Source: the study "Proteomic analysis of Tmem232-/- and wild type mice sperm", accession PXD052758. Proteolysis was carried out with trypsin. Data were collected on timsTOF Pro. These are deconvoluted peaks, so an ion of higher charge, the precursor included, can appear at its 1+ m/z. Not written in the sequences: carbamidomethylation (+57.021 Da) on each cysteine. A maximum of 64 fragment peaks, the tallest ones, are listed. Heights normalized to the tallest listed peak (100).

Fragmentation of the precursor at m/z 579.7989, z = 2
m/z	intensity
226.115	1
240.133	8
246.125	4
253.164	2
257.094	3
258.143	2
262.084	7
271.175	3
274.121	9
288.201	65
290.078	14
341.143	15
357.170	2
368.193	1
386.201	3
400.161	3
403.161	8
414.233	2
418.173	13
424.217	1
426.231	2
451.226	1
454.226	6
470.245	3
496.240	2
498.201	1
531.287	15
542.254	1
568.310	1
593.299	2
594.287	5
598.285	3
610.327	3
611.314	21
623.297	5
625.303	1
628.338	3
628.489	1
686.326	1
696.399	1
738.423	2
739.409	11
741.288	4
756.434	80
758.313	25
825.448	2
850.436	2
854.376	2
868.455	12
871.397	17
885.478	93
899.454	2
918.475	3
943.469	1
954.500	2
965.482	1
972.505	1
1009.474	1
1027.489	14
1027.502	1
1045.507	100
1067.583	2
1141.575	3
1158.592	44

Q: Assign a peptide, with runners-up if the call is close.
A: ICEKPQDIR
ID confidence: confident
Close rivals: -

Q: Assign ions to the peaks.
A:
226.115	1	unknown
240.133	8	int. EK-H2O
246.125	4	a2
253.164	2	unknown
257.094	3	unknown
258.143	2	int. EK
262.084	7	int. CE-CO
271.175	3	y2-NH3
274.121	9	b2
288.201	65	y2
290.078	14	int. CE
341.143	15	int. PQD
357.170	2	unknown
368.193	1	unknown
386.201	3	y3-NH3
400.161	3	int. CEK-H2O
403.161	8	b3
414.233	2	unknown
418.173	13	int. CEK
424.217	1	unknown
426.231	2	unknown
451.226	1	unknown
454.226	6	int. PQDI
470.245	3	unknown
496.240	2	unknown
498.201	1	unknown
531.287	15	y4
542.254	1	unknown
568.310	1	unknown
593.299	2	unknown
594.287	5	unknown
598.285	3	unknown
610.327	3	y5-H2O
611.314	21	y5-NH3
623.297	5	unknown
625.303	1	unknown
628.338	3	y5
628.489	1	unknown
686.326	1	unknown
696.399	1	unknown
738.423	2	y6-H2O
739.409	11	y6-NH3
741.288	4	unknown
756.434	80	y6
758.313	25	unknown
825.448	2	unknown
850.436	2	unknown
854.376	2	b7-NH3
868.455	12	y7-NH3
871.397	17	b7
885.478	93	y7
899.454	2	unknown
918.475	3	unknown
943.469	1	unknown
954.500	2	unknown
965.482	1	unknown
972.505	1	unknown
1009.474	1	unknown
1027.489	14	unknown
1027.502	1	y8-H2O
1045.507	100	y8
1067.583	2	unknown
1141.575	3	unknown
1158.592	44	precursor